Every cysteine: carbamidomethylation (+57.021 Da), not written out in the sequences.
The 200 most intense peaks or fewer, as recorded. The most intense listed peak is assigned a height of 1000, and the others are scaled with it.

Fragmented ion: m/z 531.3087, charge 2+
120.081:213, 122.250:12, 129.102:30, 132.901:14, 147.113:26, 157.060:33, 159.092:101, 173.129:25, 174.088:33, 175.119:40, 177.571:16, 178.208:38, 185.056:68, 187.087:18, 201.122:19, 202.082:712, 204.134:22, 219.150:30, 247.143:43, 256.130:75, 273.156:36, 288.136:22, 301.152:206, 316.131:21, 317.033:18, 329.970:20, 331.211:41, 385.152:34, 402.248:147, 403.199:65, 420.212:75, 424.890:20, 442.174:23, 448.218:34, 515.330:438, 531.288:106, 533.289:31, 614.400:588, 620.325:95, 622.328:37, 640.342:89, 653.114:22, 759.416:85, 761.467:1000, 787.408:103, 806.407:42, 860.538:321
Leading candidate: SNVFVIAGVR
ID confidence: 99%
Also possible: nothing close
Modifications: none | Molecular formula: C48H80N14O13 | Error: -0.1 ppm | Intensity explained: 75% | Protein match: Retinol dehydrogenase 11-like (LOC113497866, A0A7E5VYL6) | Taxon: Trichoplusia ni | Neutral mass: 1060.603 Da | Stretches of unproven order: S1-N2, G8-V9
Assigned peaks:
  120.081 immonium F
  174.088 a2
  175.119 y1
  185.056 b2-NH3
  202.082 b2
  219.150 internal-VF-CO
  247.143 internal-VF
  273.156 a3
  301.152 b3
  331.211 y3
  402.248 y4
  448.218 b4
  515.330 y5
  614.400 y6
  761.467 y7
  860.538 y8

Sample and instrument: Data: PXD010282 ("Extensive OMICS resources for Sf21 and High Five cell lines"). Species in the dataset: Spodoptera frugiperda and Trichoplusia ni. The protease here was trypsin. Fragments with a clear isotope pattern were recalculated as singly charged ions.